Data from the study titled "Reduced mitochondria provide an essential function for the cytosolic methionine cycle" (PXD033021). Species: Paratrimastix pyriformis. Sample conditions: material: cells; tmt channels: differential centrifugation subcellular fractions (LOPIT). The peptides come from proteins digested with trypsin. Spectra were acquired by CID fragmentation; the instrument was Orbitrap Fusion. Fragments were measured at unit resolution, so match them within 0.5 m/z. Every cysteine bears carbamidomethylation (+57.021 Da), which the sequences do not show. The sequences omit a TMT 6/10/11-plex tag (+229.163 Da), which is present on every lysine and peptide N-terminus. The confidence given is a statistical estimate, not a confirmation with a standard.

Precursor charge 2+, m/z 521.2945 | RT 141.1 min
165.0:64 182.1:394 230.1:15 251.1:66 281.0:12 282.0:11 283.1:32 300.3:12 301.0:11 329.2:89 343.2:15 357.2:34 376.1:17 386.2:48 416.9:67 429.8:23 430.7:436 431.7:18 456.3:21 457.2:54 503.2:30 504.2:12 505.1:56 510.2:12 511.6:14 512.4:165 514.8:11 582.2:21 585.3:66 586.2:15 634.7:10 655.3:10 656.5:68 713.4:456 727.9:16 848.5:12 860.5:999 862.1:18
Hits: {"LLEAGFY": "99%"}
Molecular formula: C48[13C]4H77N8[15N]O13; Theoretical neutral mass: 1040.5745 Da; Mass error: -0.1 ppm; Bond coverage: 5 of 6; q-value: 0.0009; Measured neutral mass: 1040.574 Da; Termini: one end was not made by the enzyme
Interpreted peaks: 165.0 y1-NH3 | 182.1 y1 | 329.2 y2 | 386.2 y3 | 456.3 b2 | 457.2 y4 | 512.4 precursor-H2O++ | 585.3 b3 | 656.5 b4 | 713.4 b5 | 860.5 b6